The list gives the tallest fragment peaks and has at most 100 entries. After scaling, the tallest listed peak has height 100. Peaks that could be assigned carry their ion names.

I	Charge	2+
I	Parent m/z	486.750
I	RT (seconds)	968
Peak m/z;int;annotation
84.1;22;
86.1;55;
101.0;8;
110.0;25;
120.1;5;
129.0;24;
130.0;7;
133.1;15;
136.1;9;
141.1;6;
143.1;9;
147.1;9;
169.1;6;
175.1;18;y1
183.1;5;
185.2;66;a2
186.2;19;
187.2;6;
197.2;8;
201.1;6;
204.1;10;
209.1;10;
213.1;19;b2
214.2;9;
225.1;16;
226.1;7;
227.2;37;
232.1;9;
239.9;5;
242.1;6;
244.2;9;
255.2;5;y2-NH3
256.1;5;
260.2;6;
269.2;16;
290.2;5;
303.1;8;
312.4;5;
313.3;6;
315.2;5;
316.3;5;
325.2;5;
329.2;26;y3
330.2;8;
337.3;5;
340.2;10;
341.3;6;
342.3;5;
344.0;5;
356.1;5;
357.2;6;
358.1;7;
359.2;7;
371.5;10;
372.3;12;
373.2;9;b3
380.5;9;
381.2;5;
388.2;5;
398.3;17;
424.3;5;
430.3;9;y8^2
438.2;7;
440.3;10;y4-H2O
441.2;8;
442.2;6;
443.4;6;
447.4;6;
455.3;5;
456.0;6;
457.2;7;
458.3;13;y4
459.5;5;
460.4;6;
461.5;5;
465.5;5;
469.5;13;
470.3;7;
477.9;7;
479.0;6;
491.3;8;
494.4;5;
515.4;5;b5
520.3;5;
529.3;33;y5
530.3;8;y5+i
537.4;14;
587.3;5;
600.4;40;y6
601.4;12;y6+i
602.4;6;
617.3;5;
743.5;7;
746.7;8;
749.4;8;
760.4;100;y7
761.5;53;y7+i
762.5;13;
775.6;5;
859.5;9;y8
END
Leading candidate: LVC[+57.0215]AAEGPR
Confidence: 0.99
Competing matches: none close
Elemental formula: C40H69N13O13S
Monoisotopic mass: 971.4859 Da
Bonds covered: 7 of 8
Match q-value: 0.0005
Protein match: DNA-directed RNA polymerase I RPAC1 (POLR1C, A0A125YSE6)
Observed mass: 971.485 Da
Order not fixed by the main ion series: G7-P8

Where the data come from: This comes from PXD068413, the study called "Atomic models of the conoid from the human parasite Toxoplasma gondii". Species of origin: Toxoplasma gondii. The enzyme used for digestion was trypsin. The instrument in this experiment was Orbitrap Eclipse. MS2 resolution: low (0.5 m/z tolerance).